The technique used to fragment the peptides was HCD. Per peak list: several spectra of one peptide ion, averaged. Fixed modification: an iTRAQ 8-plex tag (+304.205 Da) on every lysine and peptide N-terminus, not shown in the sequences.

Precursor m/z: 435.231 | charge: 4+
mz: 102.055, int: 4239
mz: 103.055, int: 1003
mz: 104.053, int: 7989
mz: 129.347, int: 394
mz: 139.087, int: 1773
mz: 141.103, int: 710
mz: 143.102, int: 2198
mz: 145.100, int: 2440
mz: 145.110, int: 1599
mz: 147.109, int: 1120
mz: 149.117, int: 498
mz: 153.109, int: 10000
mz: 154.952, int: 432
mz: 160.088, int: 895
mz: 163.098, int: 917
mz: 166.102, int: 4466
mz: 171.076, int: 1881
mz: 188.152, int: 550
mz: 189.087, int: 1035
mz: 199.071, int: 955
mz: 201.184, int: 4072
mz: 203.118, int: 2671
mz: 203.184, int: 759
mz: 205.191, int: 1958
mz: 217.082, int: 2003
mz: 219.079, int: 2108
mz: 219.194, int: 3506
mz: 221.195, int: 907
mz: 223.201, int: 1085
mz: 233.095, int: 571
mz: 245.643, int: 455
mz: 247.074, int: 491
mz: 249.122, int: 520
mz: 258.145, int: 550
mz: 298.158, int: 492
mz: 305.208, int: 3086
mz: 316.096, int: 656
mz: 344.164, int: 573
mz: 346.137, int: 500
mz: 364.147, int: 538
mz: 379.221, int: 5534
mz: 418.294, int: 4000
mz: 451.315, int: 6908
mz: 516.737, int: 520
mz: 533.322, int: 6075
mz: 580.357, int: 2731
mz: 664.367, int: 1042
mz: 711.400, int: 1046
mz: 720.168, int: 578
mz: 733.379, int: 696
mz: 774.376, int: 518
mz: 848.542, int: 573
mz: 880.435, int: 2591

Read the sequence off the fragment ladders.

Precursor (4+) at m/z 435.231: neutral mass 1736.895 Da.

y ions in order from the C-terminus, measured from water plus a proton (19.018):
y1 451.315: +432.297 = K(+304.21)
y2 580.357: +129.042 = E
y3 711.400: +131.043 = M
Remainder from the last y ion to MH+: 1026.50 = residues left unassigned

For the b series, read from the N-terminus and start from a proton (1.007):
b1 418.294: +417.287 = L/I with the terminal +304.21
b2 533.322: +115.028 = D
b3 664.367: +131.045 = M
b5 880.435: +216.068 = perhaps D + T, or E + S (order unknown)

From b 880.435, y 711.400 and the neutral mass: 147.07 = F

Together the steps give LDM{216.068}FMEK, with each open stretch written as its mass. L is written for L/I.

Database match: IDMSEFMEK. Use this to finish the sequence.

The gap of 216.068 is SE, calculated 216.075.
Whole peptide: calculated 1736.894 Da, measured 1736.895.

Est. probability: 99%
Identified fragments: E immonium 102.055 | M immonium 104.053 | tag ion 305.208 | internal SEF-18 346.137 | internal SEF 364.147 | b1 418.294 | y1 451.315 | b2 533.322 | y2 580.357 | b3 664.367 | y3 711.400 | b4-18 733.379 | b5 880.435